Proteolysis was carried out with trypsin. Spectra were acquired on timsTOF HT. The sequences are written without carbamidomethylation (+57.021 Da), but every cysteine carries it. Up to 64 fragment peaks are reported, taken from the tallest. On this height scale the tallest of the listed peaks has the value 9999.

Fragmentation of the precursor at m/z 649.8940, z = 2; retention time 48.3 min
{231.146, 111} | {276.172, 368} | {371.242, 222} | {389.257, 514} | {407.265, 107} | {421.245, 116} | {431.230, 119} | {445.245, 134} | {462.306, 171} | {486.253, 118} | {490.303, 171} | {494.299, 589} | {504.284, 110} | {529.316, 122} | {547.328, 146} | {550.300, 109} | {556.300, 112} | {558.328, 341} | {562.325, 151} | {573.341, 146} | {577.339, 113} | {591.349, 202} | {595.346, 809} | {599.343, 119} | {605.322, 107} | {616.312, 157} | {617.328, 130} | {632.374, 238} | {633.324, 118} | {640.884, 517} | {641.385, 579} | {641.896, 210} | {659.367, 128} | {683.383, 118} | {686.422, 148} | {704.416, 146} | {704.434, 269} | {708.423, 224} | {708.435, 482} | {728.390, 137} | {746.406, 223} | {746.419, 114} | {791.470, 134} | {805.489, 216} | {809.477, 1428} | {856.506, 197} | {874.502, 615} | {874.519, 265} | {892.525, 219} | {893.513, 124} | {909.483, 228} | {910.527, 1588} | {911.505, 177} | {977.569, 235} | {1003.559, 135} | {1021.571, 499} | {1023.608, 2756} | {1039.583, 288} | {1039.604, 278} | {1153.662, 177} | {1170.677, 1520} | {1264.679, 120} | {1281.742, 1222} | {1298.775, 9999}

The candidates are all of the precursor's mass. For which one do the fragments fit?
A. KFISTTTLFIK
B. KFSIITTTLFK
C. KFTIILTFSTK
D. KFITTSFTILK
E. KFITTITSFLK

Selected: E, KFITTITSFLK. Looking at matched b and y ions, we get 9 for A, 6 for B, 5 for C, 10 for D and 16 for E.

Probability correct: 99%
Peak identities:
  1298.78 precursor
  1023.61 y(9)
  910.53 y(8)
  1170.68 y(10)
  809.48 y(7)
  595.35 y(5)
  874.50 b(8)-H2O
  494.30 y(4)
  641.39 precursor-NH3(2+)
  640.88 precursor-H2O(2+)
  389.26 b(3)
  1021.57 b(9)-H2O
  708.44 y(6)
  276.17 b(2)
  1039.58 b(9)
  704.43 b(6)
  371.24 b(3)-H2O
  892.53 b(8)
  805.49 b(7)
  591.35 b(5)
  1153.66 y(10)-NH3
  490.30 b(4)
  462.31 a(4)
  686.42 b(6)-H2O
  573.34 b(5)-H2O
  791.47 y(7)-H2O
  577.34 y(5)-H2O
  407.27 y(3)